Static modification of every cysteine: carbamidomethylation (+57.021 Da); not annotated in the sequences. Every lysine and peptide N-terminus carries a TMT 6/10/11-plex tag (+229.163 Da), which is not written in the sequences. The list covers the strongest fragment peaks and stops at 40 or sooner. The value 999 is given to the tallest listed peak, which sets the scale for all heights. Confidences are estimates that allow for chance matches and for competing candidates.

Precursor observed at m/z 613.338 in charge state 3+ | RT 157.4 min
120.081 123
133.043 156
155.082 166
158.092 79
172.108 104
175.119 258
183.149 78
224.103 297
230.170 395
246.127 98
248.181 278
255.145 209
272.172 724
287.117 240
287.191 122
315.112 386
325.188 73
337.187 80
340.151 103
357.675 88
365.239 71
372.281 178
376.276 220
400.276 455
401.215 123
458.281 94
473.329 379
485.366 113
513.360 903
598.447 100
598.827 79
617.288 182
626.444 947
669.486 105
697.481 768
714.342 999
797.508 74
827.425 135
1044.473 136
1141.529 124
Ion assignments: y1 at 175.119; y2 at 272.172; y3 at 401.215; y5 at 617.288; y6 at 714.342; y6++ at 357.675; y7 at 827.425; y9 at 1044.473; y10 at 1141.529; b1 at 287.191; b2 at 400.276; b3 at 513.360; b4 at 626.444; b5 at 697.481; y1-NH3 at 158.092; y2-NH3 at 255.145; a2 at 372.281; a3 at 485.366; a4 at 598.447; a5 at 669.486; internal PG at 155.082; internal PGC at 315.112; Imm-C(cam) at 133.043; cleaved tag at 230.170
Peptide: GLLLAPGCLPSEEPR (0.99)
Molecular formula: C78[13C]4H137N20[15N]O24S; Theoretical neutral mass: 1836.9971 Da; Matched intensity: 77%; Cleavages seen: 12 of 14; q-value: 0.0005; Protein: Transmembrane and coiled-coil domain-containing protein 4 (TMCO4, Q5TGY1); Position in protein: 530-544; Organism: Homo sapiens; Precursor neutral mass: 1836.992 Da

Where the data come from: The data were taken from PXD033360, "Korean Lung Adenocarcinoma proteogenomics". The biological material was derived from Homo sapiens. Conditions of this sample: material: lung tissue; clinical group: never-smoker lung adenocarcinoma without EGFR or ALK alteration; extract: tryptic peptides, high-pH reversed-phase fraction, global proteome; fraction: 12. Protease used: trypsin. Instrument: Q Exactive (fragmentation by HCD).